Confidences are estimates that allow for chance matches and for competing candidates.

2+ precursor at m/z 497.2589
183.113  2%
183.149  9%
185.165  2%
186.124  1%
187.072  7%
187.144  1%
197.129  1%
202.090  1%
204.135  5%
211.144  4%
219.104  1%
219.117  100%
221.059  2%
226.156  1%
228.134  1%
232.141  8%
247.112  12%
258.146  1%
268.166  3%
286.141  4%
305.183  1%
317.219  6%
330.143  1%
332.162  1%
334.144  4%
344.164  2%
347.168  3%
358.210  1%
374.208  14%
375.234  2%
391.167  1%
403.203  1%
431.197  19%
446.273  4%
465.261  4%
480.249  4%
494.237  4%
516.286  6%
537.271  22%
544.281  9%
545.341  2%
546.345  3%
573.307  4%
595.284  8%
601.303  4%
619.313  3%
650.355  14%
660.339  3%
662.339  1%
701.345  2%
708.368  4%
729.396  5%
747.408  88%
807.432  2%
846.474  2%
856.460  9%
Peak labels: 204.135 = y2, 317.219 = y3, 480.249 = y4, 537.271 = y5, 650.355 = y6, 747.408 = y7, 374.208 = y7(2+), 846.474 = y8, 247.112 = b2, 344.164 = b3, 186.124 = y2-18, 183.113 = b2-64, 219.117 = a2, 465.261 = prec-64(2+), 183.149 = int(PL-28), 197.129 = int(VP), 211.144 = int(PL), 221.059 = int(GM[Dioxidation]), 268.166 = int(PLG), 334.144 = int(LGM[Dioxidation]), 391.167 = int(GM[Dioxidation]LG), 431.197 = int(PLGM[Dioxidation]), 544.281 = int(PLGM[Dioxidation]L), 601.303 = int(PLGM[Dioxidation]LG)
Likeliest peptide: M[Oxidation]VPLGM[Dioxidation]LGK (confidence 90%)
Modified residues: oxidation on M1 and dioxidation on M6; Explained intensity: 77%; Organism: Chlorobaculum tepidum; Neutral mass: 992.503 Da; Stretches of unproven order: G8-K9

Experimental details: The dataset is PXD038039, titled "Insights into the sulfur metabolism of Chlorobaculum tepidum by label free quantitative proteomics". In terms of species, the sample is from Chlorobaculum tepidum TLS. Sample details: material: extracellular sulfur globules; time: 40 hours post incubation. Proteolysis: trypsin. Fragmentation used: HCD.